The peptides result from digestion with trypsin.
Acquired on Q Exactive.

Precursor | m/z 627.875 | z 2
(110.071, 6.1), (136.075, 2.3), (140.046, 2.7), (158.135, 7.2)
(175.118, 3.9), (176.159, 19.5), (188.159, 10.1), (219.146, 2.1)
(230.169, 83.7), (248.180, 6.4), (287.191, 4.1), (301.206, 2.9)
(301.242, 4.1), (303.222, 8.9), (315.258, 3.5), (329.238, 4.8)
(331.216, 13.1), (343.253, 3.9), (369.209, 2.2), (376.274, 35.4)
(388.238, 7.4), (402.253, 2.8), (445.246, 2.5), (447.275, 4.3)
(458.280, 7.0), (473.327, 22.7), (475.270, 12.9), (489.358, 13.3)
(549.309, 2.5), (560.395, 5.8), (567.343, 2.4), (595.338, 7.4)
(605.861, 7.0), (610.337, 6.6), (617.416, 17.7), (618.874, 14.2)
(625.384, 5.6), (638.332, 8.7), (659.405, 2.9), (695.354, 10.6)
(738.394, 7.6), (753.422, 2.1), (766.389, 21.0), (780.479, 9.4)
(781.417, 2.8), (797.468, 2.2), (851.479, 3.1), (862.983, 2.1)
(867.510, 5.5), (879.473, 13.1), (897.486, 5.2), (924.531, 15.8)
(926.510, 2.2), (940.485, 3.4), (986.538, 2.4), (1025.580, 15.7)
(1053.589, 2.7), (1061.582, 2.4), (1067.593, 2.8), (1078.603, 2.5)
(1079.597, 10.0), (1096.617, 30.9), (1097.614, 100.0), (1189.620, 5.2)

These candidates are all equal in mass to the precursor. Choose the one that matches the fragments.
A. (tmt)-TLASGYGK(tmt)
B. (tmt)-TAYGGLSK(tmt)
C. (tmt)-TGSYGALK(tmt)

Candidate C.

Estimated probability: 0.99
Assigned peaks:
136.075,Imm-Y
230.169,tag ion
303.222,a1
331.216,b1
376.274,y1
388.238,b2
447.275,a3
475.270,b3
489.358,y2
560.395,y3
610.337,a4
617.416,y4
618.874,p-H2O^2
638.332,b4
695.354,b5
738.394,a6
766.389,b6
780.479,y5
851.479,a7
867.510,y6
879.473,b7
924.531,y7